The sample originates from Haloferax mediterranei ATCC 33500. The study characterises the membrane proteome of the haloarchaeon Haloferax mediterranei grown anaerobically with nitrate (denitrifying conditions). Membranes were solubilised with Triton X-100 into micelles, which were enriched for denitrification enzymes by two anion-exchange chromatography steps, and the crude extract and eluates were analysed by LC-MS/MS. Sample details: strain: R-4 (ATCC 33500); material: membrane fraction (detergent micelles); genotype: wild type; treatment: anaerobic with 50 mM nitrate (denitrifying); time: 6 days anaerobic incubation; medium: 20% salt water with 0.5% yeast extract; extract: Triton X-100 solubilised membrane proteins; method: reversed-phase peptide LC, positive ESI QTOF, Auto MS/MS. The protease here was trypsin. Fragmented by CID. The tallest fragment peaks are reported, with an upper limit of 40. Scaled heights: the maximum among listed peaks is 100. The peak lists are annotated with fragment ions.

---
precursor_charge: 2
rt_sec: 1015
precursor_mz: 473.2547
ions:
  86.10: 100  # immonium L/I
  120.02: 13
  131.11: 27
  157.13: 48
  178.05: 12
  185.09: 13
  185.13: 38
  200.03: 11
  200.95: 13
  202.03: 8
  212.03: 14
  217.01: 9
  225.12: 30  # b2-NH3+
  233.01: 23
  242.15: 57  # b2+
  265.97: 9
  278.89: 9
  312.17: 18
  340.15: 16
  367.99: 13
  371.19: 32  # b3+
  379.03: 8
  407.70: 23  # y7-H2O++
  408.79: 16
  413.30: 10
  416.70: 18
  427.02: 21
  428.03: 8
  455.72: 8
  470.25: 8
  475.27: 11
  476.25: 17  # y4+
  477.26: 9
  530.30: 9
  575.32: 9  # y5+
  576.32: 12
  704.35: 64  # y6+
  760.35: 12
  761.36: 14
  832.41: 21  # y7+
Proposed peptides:
- IQEVATER [99%]
Molecular formula: C39H68N12O15 | Intensity explained: 43% | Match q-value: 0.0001 | Protein: Respiratory nitrate reductase subunit alpha (narG, I3R9M9) | Order taken from the database: A5-R8